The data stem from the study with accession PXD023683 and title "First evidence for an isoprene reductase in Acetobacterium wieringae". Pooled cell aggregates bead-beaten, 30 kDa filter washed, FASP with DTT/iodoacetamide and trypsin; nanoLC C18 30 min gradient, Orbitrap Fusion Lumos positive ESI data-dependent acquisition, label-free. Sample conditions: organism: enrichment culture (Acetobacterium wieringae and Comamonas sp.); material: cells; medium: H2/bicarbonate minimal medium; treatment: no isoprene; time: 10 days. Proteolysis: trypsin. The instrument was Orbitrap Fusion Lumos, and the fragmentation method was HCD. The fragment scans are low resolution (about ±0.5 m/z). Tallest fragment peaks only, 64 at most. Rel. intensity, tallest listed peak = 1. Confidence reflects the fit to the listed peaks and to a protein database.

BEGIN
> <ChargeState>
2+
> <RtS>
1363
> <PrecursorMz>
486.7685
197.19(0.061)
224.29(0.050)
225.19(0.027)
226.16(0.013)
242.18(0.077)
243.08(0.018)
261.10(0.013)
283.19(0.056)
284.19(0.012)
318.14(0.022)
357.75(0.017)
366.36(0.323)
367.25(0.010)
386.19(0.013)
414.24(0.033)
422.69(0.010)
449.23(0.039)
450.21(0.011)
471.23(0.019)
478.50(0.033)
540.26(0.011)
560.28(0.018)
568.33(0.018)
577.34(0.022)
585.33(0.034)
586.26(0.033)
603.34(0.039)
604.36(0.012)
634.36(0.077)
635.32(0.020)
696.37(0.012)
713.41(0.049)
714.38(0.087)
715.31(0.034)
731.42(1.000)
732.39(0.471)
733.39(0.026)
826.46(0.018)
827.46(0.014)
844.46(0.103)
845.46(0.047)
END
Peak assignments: 318.14 (y3 +GNK), 449.23 (y4 +M), 577.34 (y5 +Q), 634.36 (y6 +G), 731.42 (y7 +P), 366.36 (y7 2+), 844.46 (y8 +L), 242.18 (b2 +KL), 713.41 (y7-H2O), 714.38 (y7-NH3), 224.29 (b2-H2O), 450.21 (y4 13C), 635.32 (y6 13C), 715.31 (y7-NH3 13C), 732.39 (y7 13C), 845.46 (y8 13C)
Peptide: KLPGQMGNK, almost certain
Mods: none
Theoretical neutral mass: 971.5222 Da
Precursor mass error: +0.2 ppm
Matched intensity: 81%
Backbone bonds with an ion: 6 of 8
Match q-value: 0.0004
Precursor neutral mass: 971.522 Da